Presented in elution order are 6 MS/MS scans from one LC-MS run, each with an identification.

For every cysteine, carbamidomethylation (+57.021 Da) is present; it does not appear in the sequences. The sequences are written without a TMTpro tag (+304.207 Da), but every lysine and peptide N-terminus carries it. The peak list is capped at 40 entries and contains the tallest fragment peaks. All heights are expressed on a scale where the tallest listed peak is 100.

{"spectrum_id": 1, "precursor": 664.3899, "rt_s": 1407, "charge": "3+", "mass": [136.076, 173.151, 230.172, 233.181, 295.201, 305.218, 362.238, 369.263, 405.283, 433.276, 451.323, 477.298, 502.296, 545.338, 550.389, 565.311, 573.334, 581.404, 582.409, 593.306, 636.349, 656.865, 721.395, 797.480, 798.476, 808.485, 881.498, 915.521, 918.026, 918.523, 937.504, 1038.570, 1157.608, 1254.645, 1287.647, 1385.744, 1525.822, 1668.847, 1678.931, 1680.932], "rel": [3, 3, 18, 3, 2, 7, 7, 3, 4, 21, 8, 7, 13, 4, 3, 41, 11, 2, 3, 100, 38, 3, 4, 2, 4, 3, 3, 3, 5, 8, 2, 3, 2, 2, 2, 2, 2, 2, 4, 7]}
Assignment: KTDTEEEVK [strong]
Peak labels: 305.218: intact tag, 369.263: b(1)++, 451.323: y(1), 477.298: b(3)++, 550.389: y(2), 656.865: b(6)++, 721.395: b(7)++, 808.485: y(4), 937.504: y(5), 1038.570: y(6), 1254.645: y(8)

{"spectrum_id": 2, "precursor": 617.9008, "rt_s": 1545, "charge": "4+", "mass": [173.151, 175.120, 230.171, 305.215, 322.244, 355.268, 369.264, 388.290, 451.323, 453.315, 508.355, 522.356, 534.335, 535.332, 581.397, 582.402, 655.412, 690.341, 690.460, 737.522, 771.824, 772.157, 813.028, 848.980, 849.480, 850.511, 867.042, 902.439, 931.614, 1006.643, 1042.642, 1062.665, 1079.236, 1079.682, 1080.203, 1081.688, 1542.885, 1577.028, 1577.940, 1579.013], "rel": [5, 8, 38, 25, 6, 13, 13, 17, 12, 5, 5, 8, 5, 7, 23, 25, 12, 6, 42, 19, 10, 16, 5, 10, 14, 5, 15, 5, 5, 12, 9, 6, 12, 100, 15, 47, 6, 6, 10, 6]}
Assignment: KPAGPSISKPAAK [strong]
Peak labels: 305.215: intact tag, 369.264: b(1)++, 451.323: y(1), 453.315: b(3)++, 522.356: y(2), 690.460: y(4), 737.522: b(1), 1042.642: b(5)-NH3

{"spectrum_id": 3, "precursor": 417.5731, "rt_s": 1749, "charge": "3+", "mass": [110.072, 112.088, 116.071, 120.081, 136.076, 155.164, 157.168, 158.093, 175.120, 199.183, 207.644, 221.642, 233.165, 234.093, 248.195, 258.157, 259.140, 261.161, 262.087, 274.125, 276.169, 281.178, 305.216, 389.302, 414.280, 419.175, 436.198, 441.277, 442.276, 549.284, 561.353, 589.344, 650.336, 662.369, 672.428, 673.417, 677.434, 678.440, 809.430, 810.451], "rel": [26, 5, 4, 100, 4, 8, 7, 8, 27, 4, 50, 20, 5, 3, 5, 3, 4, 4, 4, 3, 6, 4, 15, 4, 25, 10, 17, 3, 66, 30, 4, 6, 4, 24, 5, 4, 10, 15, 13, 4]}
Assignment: HFLICTR [very strong]
Peak labels: 110.072: imm. H, 112.088: imm. R-NH3, 120.081: imm. F, 158.093: y(1)-NH3, 175.120: y(1), 221.642: b(1)++, 233.165: internal FL-CO, 234.093: internal CT-CO, 258.157: y(2)-H2O, 259.140: y(2)-NH3, 261.161: internal FL, 262.087: internal CT, 274.125: internal IC, 276.169: y(2), 305.216: intact tag, 414.280: a(1), 419.175: y(3)-NH3, 436.198: y(3), 442.276: b(1), 549.284: y(4), 561.353: a(2), 589.344: b(2), 662.369: y(5), 809.430: y(6)

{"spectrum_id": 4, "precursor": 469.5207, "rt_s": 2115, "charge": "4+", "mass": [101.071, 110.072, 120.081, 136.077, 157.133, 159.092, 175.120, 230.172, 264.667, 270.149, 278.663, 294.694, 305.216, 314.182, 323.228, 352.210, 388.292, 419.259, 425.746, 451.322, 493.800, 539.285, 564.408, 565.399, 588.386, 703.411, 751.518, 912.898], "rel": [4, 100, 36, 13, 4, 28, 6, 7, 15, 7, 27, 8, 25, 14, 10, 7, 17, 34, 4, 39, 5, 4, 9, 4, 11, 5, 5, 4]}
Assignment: NHALVWFDHK [very strong]
Peak labels: 110.072: imm. H, 120.081: imm. F, 159.092: imm. W, 270.149: b(2)-NH3++, 278.663: b(2)++, 294.694: y(2)++, 305.216: intact tag, 314.182: b(3)++, 352.210: y(3)++, 419.259: b(1), 425.746: y(4)++, 451.322: y(1), 539.285: b(2)-NH3, 588.386: y(2), 703.411: y(3)

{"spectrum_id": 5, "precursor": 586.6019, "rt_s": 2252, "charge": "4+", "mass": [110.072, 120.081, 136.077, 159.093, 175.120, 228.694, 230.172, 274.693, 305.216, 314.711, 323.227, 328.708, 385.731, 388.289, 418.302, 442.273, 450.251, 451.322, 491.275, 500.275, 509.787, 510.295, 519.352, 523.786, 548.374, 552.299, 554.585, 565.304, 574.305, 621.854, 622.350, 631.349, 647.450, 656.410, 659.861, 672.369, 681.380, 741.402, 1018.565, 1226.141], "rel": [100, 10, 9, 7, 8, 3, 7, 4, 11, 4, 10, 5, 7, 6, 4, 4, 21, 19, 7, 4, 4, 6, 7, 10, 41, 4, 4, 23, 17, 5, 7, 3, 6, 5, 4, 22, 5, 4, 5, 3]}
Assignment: LTHNEFTITHVVVPK [very strong]
Peak labels: 110.072: imm. H, 120.081: imm. F, 274.693: y(2)++, 305.216: intact tag, 328.708: b(3)++, 385.731: b(4)++, 418.302: b(1), 450.251: b(5)++, 451.322: y(1), 500.275: b(10)+++, 519.352: b(2), 523.786: b(6)++, 548.374: y(2), 565.304: b(7)-H2O++, 574.305: b(7)++, 621.854: b(8)-H2O++, 622.350: b(8)-NH3++, 647.450: y(3), 656.410: b(3), 672.369: b(9)-H2O++, 681.380: b(9)++, 741.402: b(10)-NH3++

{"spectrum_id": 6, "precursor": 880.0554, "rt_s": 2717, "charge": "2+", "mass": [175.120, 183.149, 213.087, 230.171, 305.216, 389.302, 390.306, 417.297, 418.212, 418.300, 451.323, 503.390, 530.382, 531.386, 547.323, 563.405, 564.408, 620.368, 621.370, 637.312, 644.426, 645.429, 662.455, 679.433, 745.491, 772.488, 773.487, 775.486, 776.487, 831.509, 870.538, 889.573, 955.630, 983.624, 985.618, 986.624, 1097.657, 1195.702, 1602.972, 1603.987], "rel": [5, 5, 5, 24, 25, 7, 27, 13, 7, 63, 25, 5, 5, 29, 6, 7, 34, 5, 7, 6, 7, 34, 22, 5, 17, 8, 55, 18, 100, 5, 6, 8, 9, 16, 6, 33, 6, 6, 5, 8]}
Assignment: LINQPLPDLK [very strong]
Peak labels: 213.087: internal PD, 305.216: intact tag, 390.306: a(1), 418.300: b(1), 451.323: y(1), 503.390: a(2), 531.386: b(2), 564.408: y(2), 645.429: b(3), 679.433: y(3), 745.491: a(4), 773.487: b(4), 776.487: y(4), 870.538: b(5), 889.573: y(5), 955.630: a(6), 983.624: b(6), 986.624: y(6), 1097.657: y(7)-NH3, 1195.702: b(8)

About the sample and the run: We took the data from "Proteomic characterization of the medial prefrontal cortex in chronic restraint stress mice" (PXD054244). Material from Mus musculus was analysed. Conditions of this sample: material: medial prefrontal cortex. The protein sample was treated with trypsin for digestion. These spectra were measured on Orbitrap Fusion Lumos.